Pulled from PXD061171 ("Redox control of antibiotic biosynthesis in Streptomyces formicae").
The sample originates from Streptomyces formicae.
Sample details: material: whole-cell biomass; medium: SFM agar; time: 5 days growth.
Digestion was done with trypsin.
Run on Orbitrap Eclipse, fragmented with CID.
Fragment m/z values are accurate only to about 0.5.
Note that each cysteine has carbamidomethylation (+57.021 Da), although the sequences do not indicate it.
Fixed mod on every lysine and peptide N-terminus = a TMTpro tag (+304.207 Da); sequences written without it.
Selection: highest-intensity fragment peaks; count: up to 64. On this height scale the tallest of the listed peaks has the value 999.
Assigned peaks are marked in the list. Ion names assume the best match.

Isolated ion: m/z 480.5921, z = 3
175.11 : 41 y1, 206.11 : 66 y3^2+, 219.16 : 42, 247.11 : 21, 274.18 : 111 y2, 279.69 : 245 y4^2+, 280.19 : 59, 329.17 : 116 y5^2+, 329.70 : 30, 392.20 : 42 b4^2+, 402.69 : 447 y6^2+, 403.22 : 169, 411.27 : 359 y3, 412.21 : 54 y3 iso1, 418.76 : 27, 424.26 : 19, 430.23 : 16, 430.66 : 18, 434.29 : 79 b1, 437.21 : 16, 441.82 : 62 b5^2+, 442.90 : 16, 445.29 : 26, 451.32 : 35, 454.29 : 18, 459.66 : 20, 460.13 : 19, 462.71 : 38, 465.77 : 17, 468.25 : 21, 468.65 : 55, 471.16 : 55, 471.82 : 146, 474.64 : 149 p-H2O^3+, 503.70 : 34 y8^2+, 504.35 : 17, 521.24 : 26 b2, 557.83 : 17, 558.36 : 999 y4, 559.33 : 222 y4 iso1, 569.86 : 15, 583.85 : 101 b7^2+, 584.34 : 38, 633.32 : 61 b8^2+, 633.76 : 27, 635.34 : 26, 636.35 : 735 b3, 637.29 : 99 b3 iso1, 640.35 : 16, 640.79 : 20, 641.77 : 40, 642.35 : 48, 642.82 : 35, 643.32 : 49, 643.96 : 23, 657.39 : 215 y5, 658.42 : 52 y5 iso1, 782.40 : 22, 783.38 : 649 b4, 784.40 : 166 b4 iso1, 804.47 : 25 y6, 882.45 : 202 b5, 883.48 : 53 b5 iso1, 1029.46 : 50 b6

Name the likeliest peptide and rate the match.
ESDFVFHVR
How sure: 0.99